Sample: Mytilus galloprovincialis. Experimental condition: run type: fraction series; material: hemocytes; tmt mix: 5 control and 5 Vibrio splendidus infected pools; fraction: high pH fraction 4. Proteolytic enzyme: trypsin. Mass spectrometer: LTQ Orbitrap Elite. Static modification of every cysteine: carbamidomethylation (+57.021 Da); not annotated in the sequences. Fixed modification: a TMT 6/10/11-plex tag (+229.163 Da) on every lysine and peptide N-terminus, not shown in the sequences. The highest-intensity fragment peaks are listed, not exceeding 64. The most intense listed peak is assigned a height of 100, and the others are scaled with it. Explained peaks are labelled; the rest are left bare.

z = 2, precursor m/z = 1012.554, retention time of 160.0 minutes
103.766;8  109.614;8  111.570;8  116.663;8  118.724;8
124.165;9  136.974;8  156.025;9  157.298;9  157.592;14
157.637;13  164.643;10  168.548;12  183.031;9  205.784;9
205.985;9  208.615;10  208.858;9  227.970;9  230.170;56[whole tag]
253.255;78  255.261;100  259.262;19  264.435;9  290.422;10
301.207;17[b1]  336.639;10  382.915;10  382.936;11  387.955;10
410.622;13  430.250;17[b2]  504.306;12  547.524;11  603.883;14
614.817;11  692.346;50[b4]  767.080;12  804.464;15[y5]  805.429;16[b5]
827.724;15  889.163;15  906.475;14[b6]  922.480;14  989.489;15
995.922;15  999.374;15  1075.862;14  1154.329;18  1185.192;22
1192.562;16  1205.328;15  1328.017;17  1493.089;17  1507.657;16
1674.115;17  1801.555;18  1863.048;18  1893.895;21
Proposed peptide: AEFDLTSLNADLEK (90%)
Chemical formula: C84[13C]8H148N18[15N]2O30
Theoretical neutral mass: 2023.0879 Da
Cleavages seen: 6 of 13
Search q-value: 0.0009
Observed mass: 2023.093 Da